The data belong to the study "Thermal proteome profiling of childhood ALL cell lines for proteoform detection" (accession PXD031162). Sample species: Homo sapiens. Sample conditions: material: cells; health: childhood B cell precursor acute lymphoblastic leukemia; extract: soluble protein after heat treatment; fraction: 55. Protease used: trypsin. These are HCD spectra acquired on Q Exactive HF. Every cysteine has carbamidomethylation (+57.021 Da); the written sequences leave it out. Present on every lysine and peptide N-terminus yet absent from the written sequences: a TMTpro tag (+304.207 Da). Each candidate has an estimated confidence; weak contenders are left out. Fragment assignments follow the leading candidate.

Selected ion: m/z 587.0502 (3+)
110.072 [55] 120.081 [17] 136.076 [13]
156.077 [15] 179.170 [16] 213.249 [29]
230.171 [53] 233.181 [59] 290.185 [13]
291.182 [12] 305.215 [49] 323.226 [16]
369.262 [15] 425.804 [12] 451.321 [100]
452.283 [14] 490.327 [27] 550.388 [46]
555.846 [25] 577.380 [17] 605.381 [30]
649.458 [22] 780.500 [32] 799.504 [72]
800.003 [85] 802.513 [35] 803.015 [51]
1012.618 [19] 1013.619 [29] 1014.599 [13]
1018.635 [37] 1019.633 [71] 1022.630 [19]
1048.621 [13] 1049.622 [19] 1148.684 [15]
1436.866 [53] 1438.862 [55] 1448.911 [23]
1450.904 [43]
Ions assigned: y1 at 451.321; y2 at 550.388; y3 at 649.458; y4 at 780.500; y6 at 1022.630; b1++ at 369.262; b2++ at 425.804; b3++ at 490.327; b4++ at 555.846; b5++ at 605.381; whole tag at 305.215
Likeliest peptide: KLEMVVK - almost certain, 99%
Mods: only the fixed ones | Chemical formula: C62[13C]21H146N12[15N]6O19S | Monoisotopic mass: 1758.1259 Da | Precursor error: +1.6 ppm | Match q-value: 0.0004 | Measured neutral mass: 1758.129 Da